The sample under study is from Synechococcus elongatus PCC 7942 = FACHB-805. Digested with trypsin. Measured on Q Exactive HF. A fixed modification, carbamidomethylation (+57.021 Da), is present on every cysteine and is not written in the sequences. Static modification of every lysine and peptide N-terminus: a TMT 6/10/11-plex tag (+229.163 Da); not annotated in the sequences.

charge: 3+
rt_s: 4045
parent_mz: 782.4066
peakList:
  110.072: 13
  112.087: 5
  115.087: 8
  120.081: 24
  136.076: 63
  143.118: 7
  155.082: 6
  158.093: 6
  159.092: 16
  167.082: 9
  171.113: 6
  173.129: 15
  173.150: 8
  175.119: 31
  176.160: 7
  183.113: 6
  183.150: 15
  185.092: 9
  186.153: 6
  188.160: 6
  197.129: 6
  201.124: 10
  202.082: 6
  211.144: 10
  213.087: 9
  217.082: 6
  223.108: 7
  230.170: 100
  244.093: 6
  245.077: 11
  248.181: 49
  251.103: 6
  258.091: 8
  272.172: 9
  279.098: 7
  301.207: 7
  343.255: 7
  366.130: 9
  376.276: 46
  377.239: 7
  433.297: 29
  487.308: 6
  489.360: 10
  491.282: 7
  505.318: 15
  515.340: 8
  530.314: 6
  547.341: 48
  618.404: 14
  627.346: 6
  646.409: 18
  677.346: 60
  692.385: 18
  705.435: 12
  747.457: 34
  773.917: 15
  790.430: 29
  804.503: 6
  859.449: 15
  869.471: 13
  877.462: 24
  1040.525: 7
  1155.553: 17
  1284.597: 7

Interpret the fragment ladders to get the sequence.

The precursor ion (m/z 782.4066, charge 3+) has a neutral mass of 2344.198 Da.

y series, read from the C-terminus, starting from water plus a proton (19.018):
y1 376.276: +357.258 = K(+229.16)
y2 433.297: +57.021 = G
y3 547.341: +114.044 = N
y4 646.409: +99.068 = V
y5 747.457: +101.048 = T
Step from the final y ion to the whole peptide (MH+): 1597.75 = a stretch of undetermined residues

The b ladder begins at 1.007 (a proton) and is read from the N-terminus:
b1 377.239: +376.232 = F with the terminal +229.16
b2 491.282: +114.043 = N
b? 677.346: +186.064 = a gap that fits W, or A + D, or E + G (order open)
b? 790.430: +113.084 = L/I
b? 877.462: +87.032 = S
b? 1040.525: +163.063 = Y
b? 1155.553: +115.028 = D
b? 1284.597: +129.044 = E

Between the cleavages of b 1284.597 and y 747.457, by the precursor mass: 314.16 = a stretch of undetermined residues

Reading, N- to C-terminus: FN[186.064 Da]LSYDE[314.16 Da]TVNGK (unresolved stretches are given as masses). L = Leu or Ile.

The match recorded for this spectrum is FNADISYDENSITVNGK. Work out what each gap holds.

186.064 Da is AD, whose residues add up to 186.064.
314.16 Da is NSI, whose residues add up to 314.159.
Peptide mass: 2344.195 Da (calculated).

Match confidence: almost certain, 99%
Ions assigned: imm. F at 120.081, imm. Y at 136.076, int IS-CO at 173.129, int IS-H2O at 183.113, int IS at 201.124, int NS at 202.082, int DE-CO at 217.082, int SY-CO at 223.108, cleaved tag at 230.170, int EN at 244.093, int DE at 245.077, int SY at 251.103, int YD at 279.098, int SYD at 366.130, y1 at 376.276, b1 at 377.239, y2 at 433.297, b2 at 491.282, y3-NH3 at 530.314, y3 at 547.341, y4 at 646.409, b4 at 677.346, y5 at 747.457, b5 at 790.430, b6-H2O at 859.449, b6 at 877.462, b7 at 1040.525, b8 at 1155.553, b9 at 1284.597